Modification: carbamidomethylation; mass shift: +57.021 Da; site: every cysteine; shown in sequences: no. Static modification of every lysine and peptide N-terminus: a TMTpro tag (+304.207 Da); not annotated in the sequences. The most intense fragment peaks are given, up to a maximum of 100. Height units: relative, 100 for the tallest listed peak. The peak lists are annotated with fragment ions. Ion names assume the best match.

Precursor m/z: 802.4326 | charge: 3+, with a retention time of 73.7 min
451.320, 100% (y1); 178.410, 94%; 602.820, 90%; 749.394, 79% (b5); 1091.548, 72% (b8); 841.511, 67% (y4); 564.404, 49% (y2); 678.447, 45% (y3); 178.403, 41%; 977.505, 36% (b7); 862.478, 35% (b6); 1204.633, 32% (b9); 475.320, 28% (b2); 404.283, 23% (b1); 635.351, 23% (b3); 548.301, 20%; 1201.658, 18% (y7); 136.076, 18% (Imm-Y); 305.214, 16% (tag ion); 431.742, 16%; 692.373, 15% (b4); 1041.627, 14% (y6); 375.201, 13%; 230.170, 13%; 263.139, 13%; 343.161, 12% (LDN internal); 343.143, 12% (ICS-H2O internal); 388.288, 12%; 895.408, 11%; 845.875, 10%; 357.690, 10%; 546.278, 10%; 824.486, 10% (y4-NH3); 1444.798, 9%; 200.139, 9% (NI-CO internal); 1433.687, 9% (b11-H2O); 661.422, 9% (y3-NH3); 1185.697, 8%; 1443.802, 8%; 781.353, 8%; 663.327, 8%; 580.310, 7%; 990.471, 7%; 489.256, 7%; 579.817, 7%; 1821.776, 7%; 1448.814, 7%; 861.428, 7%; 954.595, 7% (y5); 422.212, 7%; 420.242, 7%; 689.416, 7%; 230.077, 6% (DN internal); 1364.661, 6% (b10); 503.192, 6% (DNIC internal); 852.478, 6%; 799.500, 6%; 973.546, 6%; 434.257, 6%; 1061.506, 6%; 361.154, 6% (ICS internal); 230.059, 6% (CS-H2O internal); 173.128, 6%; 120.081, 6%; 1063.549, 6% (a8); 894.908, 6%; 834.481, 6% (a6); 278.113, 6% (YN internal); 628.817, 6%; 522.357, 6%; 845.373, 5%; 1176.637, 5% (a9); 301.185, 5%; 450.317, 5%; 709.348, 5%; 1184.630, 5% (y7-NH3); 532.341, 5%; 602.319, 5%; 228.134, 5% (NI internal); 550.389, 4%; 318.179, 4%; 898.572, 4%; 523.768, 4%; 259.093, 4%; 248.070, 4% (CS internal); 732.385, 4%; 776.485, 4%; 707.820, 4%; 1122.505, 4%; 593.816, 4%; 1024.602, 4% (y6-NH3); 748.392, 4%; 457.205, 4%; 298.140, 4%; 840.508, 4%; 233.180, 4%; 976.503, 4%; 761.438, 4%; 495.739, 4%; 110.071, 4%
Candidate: VACGGLDNICSIYNLK [99%]
PTMs: only the fixed ones | Chemical formula: C92[13C]14H175N23[15N]4O31S2 | Theoretical neutral mass: 2404.2740 Da | Mass error: +0.8 ppm | Bond coverage: 15 of 15

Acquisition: Sampled organism(s): Homo sapiens. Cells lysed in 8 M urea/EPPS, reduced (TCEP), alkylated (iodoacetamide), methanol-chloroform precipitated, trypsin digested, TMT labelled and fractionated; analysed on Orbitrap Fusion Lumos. Digestion protease: trypsin. The instrument in this experiment was Orbitrap Fusion Lumos; ions were fragmented by HCD.